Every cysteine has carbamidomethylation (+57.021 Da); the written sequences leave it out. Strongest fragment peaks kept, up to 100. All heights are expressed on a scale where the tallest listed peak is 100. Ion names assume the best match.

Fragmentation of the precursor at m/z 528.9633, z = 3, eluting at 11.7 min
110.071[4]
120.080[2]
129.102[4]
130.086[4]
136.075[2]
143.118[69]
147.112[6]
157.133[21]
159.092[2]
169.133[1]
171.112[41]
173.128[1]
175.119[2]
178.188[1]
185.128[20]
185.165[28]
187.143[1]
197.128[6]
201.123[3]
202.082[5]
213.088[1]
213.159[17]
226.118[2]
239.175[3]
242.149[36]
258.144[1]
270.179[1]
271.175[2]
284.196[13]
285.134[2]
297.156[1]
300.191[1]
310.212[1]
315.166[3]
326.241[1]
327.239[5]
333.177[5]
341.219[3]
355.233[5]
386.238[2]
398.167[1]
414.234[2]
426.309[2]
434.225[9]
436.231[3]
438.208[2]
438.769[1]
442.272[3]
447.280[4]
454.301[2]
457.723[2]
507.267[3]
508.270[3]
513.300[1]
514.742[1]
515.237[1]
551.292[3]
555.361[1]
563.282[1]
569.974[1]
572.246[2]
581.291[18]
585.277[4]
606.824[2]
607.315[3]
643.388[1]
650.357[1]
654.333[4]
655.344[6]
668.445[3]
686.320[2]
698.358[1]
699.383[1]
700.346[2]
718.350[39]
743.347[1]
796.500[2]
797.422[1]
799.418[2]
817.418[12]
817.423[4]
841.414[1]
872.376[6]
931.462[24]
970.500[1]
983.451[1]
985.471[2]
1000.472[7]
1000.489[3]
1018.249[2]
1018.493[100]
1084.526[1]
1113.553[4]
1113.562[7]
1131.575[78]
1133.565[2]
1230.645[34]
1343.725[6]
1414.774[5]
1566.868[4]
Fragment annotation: 147.112 [y1 +K]; 333.177 [y3 +GE]; 434.225 [y4 +T]; 581.291 [y5 +F]; 718.350 [y6 +H]; 817.418 [y7 +V]; 931.462 [y8 +N]; 1018.493 [y9 +S]; 1131.575 [y10 +L]; 1230.645 [y11 +V]; 1343.725 [y12 +L]; 1414.774 [y13 +A]; 171.112 [b2 +GL]; 242.149 [b3 +A]; 355.233 [b4 +L]; 454.301 [b5 +V]; 129.102 [y1-18]; 130.086 [y1-17]; 258.144 [y2-18]; 315.166 [y3-18]; 563.282 [y5-18]; 700.346 [y6-18]; 457.723 [y8-17^2]; 1000.489 [y9-18]; 1113.562 [y10-18]; 606.824 [y11-18^2]; 607.315 [y11-17^2]; 143.118 [a2]; 327.239 [a4]; 426.309 [a5]; 157.133 [int LA-28]; 173.128 [int LS-28]; 185.128 [int LA]; 185.165 [int LV-28]; 201.123 [int LS]; 202.082 [int SN]; 213.159 [int LV]; 284.196 [int ALV]; 285.134 [int HF]; 300.191 [int VLS]; 326.241 [int LVL]; 414.234 [int VLSN]; 438.208 [int SNVH]; 110.071 [imm H]; 120.080 [imm F]
Ranking:
1) GLALVLSNVHFTGEK, probability 0.99
Modifications: none; Formula: C72H117N19O21; Theoretical neutral mass: 1583.8671 Da; Explained intensity: 84%; Precursor neutral mass: 1583.868 Da; Order not shown by the fragments: G1-L2, G13-E14

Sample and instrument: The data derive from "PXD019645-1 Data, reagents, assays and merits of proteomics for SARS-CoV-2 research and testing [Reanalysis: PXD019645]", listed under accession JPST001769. Protease used: trypsin. Recorded on Orbitrap Fusion Lumos.